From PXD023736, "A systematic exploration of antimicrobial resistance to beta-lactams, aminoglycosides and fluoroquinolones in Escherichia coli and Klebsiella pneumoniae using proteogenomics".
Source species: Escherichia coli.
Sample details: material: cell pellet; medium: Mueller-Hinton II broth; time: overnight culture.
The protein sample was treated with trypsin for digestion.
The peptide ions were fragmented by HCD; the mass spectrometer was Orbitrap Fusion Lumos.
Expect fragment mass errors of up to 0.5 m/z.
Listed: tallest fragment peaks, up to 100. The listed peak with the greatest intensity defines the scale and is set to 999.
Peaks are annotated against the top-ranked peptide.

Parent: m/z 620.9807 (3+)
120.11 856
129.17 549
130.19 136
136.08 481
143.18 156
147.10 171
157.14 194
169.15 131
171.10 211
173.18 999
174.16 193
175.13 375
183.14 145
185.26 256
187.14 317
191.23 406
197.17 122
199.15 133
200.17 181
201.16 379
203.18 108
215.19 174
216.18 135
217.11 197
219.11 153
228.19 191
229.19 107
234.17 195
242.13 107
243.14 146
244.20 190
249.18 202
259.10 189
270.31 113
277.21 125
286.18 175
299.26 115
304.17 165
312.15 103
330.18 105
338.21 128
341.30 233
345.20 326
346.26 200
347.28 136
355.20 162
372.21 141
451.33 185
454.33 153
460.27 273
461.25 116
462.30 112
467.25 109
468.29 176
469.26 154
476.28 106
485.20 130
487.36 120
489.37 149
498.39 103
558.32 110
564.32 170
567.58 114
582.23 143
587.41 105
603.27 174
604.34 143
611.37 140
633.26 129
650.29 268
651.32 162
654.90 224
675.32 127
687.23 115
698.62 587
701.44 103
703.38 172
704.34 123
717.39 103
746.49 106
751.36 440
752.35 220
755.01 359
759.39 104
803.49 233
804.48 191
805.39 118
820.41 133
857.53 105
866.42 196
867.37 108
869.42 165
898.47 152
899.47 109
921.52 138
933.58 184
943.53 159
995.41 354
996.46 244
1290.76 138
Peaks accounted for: immonium F 120.11 | immonium Y 136.08 | y1-18 157.14 | y3(2+) 173.18 | y1 175.13 | a2 191.23 | b2-18 201.16 | b2 219.11 | b3-17 330.18 | y3 345.20 | y4 460.27 | y4 isotope 461.25 | y8(2+) 498.39 | y5-17 633.26 | y5 650.29 | a6 675.32 | b11(2+) 701.44 | b6 703.38 | y6 751.36 | y6 isotope 752.35 | b7 866.42 | b7 isotope 867.37 | y7 898.47 | y7 isotope 899.47 | y8 995.41 | y8 isotope 996.46
Ranked matches:
#1 AFQDKLYPFTW(kyn)DAVR (prob. 0.90)
Mods: oxidation to kynurenine on W11; Monoisotopic mass: 1859.9206 Da; Precursor error: -0.2 ppm; Explained intensity: 37%; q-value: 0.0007; Species: Escherichia coli; Residues whose order the peaks leave open: A1-F2, Q3-L6, A13-V14